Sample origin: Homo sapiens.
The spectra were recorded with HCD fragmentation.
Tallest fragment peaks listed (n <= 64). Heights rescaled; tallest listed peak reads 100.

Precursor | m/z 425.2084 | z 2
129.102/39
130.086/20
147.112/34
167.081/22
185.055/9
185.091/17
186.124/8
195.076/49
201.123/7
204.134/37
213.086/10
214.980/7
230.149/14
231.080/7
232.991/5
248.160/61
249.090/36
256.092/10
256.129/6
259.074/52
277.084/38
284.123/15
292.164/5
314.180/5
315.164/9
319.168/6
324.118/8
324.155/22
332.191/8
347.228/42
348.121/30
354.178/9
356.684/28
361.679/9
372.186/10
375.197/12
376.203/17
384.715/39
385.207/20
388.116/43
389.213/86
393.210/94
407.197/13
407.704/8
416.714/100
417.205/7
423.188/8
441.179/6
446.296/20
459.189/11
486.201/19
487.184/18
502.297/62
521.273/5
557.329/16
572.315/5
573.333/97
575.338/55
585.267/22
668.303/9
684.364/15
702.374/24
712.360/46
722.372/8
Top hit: M(ox)EALGQGK (confidence 99%)
PTMs: oxidation on M1
Mass error: -4.7 ppm
Share of listed intensity explained: 46%
Backbone bonds with an ion: 7 of 7
Source protein: UPF0193 protein EVG1 (C22orf23, Q9BZE7)
Protein positions: 175-182
What each peak is:
129.102/39 "y1-H2O"
130.086/20 "y1-NH3"
147.112/34 "y1"
167.081/22 "unknown"
185.055/9 "unknown"
185.091/17 "unknown"
186.124/8 "y2-H2O"
195.076/49 "unknown"
201.123/7 "unknown"
204.134/37 "y2"
213.086/10 "b2-CH4SO"
214.980/7 "unknown"
230.149/14 "unknown"
231.080/7 "unknown"
232.991/5 "unknown"
248.160/61 "unknown"
249.090/36 "a2"
256.092/10 "unknown"
256.129/6 "unknown"
259.074/52 "b2-H2O"
277.084/38 "b2"
284.123/15 "b3-CH4SO"
292.164/5 "unknown"
314.180/5 "y3-H2O"
315.164/9 "y3-NH3"
319.168/6 "unknown"
324.118/8 "unknown"
324.155/22 "unknown"
332.191/8 "y3"
347.228/42 "unknown"
348.121/30 "b3"
354.178/9 "unknown"
356.684/28 "unknown"
361.679/9 "unknown"
372.186/10 "y4-NH3"
375.197/12 "unknown"
376.203/17 "unknown"
384.715/39 "unknown"
385.207/20 "unknown"
388.116/43 "unknown"
389.213/86 "y4"
393.210/94 "parent-CH4SO++"
407.197/13 "unknown"
407.704/8 "unknown"
416.714/100 "unknown"
417.205/7 "unknown"
423.188/8 "unknown"
441.179/6 "unknown"
446.296/20 "unknown"
459.189/11 "unknown"
486.201/19 "unknown"
487.184/18 "unknown"
502.297/62 "y5"
521.273/5 "unknown"
557.329/16 "unknown"
572.315/5 "unknown"
573.333/97 "y6"
575.338/55 "unknown"
585.267/22 "unknown"
668.303/9 "unknown"
684.364/15 "y7-H2O"
702.374/24 "y7"
712.360/46 "unknown"
722.372/8 "unknown"